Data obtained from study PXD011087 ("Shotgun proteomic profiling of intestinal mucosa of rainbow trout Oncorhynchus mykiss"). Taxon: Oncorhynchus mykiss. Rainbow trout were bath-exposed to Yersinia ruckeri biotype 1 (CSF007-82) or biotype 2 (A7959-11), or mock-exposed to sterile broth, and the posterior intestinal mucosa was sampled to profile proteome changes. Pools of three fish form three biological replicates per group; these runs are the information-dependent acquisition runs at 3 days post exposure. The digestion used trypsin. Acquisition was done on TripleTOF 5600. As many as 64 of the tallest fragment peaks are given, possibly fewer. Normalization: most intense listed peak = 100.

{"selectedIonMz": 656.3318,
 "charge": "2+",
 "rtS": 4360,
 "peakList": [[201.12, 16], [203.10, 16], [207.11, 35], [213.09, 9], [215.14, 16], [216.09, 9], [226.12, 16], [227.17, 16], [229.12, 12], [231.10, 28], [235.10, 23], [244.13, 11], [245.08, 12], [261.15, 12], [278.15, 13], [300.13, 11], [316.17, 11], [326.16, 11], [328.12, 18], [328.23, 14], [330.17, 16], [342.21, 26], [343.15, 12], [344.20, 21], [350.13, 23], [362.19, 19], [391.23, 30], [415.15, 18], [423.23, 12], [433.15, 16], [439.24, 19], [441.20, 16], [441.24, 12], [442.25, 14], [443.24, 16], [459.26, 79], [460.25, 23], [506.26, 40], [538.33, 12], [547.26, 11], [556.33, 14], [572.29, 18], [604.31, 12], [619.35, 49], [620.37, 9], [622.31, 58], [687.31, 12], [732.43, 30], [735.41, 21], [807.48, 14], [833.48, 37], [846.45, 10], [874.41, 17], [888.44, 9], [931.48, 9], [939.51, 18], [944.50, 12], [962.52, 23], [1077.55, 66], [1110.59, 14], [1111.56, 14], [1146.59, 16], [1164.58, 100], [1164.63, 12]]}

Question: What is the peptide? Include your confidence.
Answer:
* FSDETLLDIMK (confidence 99%)

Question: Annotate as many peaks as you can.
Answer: y2 (278.15); y3 (391.23); y4 (506.26); y5 (619.35); y6 (732.43); y7 (833.48); y8 (962.52); y9 (1077.55); y10 (1164.58); b3 (350.13); a2 (207.11); int. TLL (328.23)

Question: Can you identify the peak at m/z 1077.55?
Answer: That's y9 at m/z 1077.55, in other words the last 9 residues (DETLLDIMK), charge 1+.

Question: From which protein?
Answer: hexokinase (LOC110499407, A0A8C7TRP8), residues 34 to 44 (shared; other genes: 1).

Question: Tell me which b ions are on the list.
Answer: b3.

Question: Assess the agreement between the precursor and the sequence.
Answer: That is an error of +4.8 ppm, since the calculated m/z is 656.3287.